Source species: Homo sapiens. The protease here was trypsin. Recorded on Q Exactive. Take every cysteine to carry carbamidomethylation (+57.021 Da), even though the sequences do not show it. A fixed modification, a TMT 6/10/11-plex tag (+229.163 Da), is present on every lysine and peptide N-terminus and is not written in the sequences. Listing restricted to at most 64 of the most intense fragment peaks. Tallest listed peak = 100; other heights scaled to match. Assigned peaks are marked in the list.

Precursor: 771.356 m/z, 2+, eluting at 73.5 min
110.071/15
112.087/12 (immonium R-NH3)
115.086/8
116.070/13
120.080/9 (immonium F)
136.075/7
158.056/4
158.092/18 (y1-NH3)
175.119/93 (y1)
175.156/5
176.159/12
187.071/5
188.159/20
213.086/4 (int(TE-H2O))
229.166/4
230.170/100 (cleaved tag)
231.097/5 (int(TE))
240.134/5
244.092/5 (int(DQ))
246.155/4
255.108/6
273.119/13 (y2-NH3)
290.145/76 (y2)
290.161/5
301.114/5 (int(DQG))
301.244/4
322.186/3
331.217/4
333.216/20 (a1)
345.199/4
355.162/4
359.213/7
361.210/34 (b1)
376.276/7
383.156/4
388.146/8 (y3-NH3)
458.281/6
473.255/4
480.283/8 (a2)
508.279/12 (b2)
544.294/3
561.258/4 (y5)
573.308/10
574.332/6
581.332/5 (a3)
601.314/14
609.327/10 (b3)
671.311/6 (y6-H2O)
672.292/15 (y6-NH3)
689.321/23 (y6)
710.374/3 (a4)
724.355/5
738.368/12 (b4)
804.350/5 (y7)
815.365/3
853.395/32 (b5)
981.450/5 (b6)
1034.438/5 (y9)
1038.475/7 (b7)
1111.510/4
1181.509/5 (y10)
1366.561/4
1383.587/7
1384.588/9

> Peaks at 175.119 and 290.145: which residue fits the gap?
Taking the difference yields 115.026, in agreement with aspartate (D), residue mass 115.027.

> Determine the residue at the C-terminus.
R = arginine.

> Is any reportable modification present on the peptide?
The answer is no.

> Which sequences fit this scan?
MFTEDQGVDDR 0.99

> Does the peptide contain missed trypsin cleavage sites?
Missed sites: 0.

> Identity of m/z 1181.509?
It is y10 at m/z 1181.509: the last 10 residues (FTEDQGVDDR), charge 1+.

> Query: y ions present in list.
y1, y2, y5, y6, y7, y9 and y10.